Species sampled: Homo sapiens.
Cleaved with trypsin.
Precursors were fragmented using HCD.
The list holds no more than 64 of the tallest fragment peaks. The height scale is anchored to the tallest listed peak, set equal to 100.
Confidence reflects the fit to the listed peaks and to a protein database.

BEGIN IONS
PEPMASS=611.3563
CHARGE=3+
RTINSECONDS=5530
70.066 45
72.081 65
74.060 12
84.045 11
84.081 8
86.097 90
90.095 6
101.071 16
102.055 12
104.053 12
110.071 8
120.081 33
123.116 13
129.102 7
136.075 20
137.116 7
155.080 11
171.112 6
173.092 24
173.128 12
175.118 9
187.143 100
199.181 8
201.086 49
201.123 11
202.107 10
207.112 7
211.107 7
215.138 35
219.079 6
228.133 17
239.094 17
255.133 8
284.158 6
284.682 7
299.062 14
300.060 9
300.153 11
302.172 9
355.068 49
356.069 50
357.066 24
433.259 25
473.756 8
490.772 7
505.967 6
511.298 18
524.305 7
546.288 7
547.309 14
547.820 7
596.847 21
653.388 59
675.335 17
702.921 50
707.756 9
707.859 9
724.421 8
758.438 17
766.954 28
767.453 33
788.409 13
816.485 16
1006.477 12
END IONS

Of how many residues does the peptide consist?
17 residues in total.

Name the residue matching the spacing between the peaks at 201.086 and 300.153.
The step is 99.067; valine (V) has residue mass 99.068 and matches it.

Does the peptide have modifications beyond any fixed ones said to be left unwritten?
Negative.

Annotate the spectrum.
175.118 y1; 433.259 y8²⁺; 490.772 y9²⁺; 547.309 y10²⁺; 596.847 y11²⁺; 653.388 y12²⁺; 702.921 y13²⁺; 766.954 y14²⁺; 816.485 y15²⁺; 201.086 b2; 300.153 b3; 758.438 y14-NH3²⁺; 173.092 a2; 72.081 immonium V; 84.045 immonium E-H2O; 86.097 immonium L/I; 101.071 immonium Q; 102.055 immonium E; 110.071 immonium H; 767.453 y14²⁺ isotope

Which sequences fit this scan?
AEVQVLVLDGRGHLLGR (0.99)

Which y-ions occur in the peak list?
y1, y8, y9, y10, y11, y12, y13, y14 and y15.

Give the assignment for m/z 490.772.
That peak, m/z 490.772, is y9²⁺: the last 9 residues (DGRGHLLGR), charge 2+.

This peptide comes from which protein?
Large ribosomal subunit protein uL13 (RPL13A, P40429), residues 2 to 18.